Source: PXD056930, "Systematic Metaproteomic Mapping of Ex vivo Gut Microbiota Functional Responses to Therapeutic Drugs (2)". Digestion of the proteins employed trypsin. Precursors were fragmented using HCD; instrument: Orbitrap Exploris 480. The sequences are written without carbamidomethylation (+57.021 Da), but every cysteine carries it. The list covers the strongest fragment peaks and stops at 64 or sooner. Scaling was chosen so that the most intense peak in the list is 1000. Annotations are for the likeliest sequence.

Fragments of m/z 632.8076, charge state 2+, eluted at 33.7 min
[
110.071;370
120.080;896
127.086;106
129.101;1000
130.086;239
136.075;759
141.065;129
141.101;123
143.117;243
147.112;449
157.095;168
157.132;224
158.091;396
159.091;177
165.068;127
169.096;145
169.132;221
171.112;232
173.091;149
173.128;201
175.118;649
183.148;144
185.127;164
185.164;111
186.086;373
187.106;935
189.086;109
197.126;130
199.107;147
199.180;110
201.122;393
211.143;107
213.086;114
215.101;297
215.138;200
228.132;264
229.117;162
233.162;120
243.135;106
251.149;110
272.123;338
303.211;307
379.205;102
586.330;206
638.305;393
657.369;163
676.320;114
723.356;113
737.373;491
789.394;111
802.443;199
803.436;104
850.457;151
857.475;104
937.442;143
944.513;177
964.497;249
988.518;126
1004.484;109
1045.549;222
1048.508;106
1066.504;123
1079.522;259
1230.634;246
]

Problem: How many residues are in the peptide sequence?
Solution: Residue count: 11.

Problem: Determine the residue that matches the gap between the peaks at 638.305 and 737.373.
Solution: Taking the difference yields 99.068, in agreement with valine (V), residue mass 99.068.

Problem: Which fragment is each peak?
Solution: immonium F (120.080) | y1+ (175.118) | y6+ (737.373) | a2+ (158.091) | y5+ (638.305) | b2+ (186.086) | y9+ (1079.522) | y8+ (964.497) | y7+ (850.457) | y3+ (379.205)

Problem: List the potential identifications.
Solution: NADNLVMQGFR, probability 99%
Probably mixed in: DVGVAIIGQTSSLAPADKR/3 at m/z 633.35, with b2+ (215.101) | b3+ (272.123) | y2+ (303.211) | y5+ (586.330) | y8+ (857.475) | y9+ (944.513) | y12+ (1230.634)